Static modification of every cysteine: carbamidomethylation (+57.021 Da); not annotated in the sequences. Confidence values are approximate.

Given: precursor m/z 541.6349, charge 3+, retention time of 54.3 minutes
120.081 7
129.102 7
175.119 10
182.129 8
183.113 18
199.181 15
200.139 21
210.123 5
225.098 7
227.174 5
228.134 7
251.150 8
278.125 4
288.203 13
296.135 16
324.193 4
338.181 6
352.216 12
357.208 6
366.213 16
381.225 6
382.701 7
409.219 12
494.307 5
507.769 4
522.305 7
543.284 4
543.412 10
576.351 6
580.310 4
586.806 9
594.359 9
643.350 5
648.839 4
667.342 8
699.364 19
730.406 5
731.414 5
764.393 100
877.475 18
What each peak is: 175.119: y(1) +R | 288.203: y(2) +L | 580.310: y(4) +YE | 667.342: y(5) +S | 764.393: y(6) +P | 382.701: y(6)++ | 877.475: y(7) +L | 507.769: y(8)++ +H | 586.806: y(10)++ +AS | 643.350: y(11)++ +I | 199.181: IL-CO internal | 225.098: SH internal | 227.174: IL internal | 251.150: HL internal | 278.125: ASH-H2O internal | 296.135: ASH internal | 338.181: SHL internal | 409.219: IASH internal
Sequences that fit:
* [-17.0265]-QILIASHLPSYELR (99%)
Modified residues: cyclisation to pyroglutamate on the N-terminus
Chemical formula: C75H119N19O21
Cleavages seen: 9 of 13
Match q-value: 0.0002
Order taken from the database: Q1-L3, A5-S6, Y11-E12

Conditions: The sample was prepared from Homo sapiens. The protease used was trypsin. MS/MS on Q Exactive HF, fragmentation by HCD.